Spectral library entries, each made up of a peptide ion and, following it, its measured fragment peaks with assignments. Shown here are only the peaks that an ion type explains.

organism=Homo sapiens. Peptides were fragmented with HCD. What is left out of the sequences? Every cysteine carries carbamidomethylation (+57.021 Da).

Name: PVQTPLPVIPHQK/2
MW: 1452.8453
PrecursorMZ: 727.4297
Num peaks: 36
169.133 44 a_2
183.149 7 internal PL-CO
197.128 31 b_2
202.118 5 internal QT-CO
211.144 5 internal PL
212.103 10 internal QT-H2O
228.134 4 internal VQ
230.113 11 internal QT
235.119 18 internal PH
257.160 6 y_2-H2O
258.144 8 y_2-NH3
275.171 11 y_2
310.213 6 internal LPV
325.187 46 b_3
363.177 11 internal PHQ
407.265 9 internal PLPV
408.223 12 b_4-H2O
409.747 7 y_7++
412.228 10 y_3
426.234 23 b_4
491.272 7 y_4-H2O
492.256 4 y_4-NH3
509.283 100 y_4
520.349 6 internal PLPVI
620.365 7 y_11-H2O++
622.365 12 y_5
636.371 5 b_6
718.427 4 precursor-H2O++
718.923 5 precursor-H2O++ isotope
818.487 46 y_7
931.573 5 y_8
1028.625 66 y_9
1129.671 20 y_10
1240.709 7 y_11-NH3
1257.728 4 y_11
1258.729 4 y_11 isotope
Probability correct: 0.99